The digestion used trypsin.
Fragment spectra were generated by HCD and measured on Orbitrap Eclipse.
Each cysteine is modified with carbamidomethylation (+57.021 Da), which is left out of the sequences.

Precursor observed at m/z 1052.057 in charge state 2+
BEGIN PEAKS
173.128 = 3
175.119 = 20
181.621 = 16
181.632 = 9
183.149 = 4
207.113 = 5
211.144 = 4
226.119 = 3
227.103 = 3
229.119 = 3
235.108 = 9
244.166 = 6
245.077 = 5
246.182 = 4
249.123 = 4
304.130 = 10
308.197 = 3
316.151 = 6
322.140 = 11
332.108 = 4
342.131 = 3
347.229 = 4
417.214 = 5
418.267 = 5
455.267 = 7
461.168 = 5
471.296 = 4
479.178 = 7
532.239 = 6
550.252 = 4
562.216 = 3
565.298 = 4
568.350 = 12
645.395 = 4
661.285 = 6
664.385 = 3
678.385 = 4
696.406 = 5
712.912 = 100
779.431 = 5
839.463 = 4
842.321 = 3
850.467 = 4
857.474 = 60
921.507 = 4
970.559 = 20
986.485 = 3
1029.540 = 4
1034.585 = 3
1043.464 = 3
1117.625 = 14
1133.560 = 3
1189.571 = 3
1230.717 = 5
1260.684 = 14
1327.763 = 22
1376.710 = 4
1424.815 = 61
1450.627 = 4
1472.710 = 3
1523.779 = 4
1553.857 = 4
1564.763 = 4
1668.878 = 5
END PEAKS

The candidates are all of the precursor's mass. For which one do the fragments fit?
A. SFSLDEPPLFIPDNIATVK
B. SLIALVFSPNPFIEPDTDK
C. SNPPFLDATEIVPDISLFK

Chosen: A (SFSLDEPPLFIPDNIATVK). Count of matched b and y ions: 19 for A, 0 for B and 0 for C.

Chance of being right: 99%
Peak identities: 183.149 [int PL-CO], 207.113 [a2], 211.144 [int PL], 227.103 [int EP], 229.119 [int LD], 235.108 [b2], 245.077 [int DE], 246.182 [y2], 304.130 [b3-H2O], 308.197 [int PPL], 316.151 [int SLD], 322.140 [b3], 342.131 [int DEP], 347.229 [y3], 417.214 [b4-H2O], 418.267 [y4], 455.267 [int PPLF], 471.296 [int PLFI], 532.239 [b5-H2O], 550.252 [b5], 568.350 [int PPLFI], 645.395 [y6], 661.285 [b6-H2O], 664.385 [y12^2], 712.912 [y13^2], 839.463 [y8-H2O], 857.474 [y8], 970.559 [y9], 986.485 [b9], 1117.625 [y10], 1133.560 [b10], 1230.717 [y11], 1327.763 [y12], 1424.815 [y13], 1553.857 [y14], 1668.878 [y15]
Likely also present: FTDDTFDPELAATIGVDFK (2+, m/z 1051.50): 249.123 [b2], 479.178 [b4], 565.298 [y5], 678.385 [y6], 779.431 [y7], 842.321 [b7], 850.467 [y8], 921.507 [y9], 1034.585 [y10], 1260.684 [y12]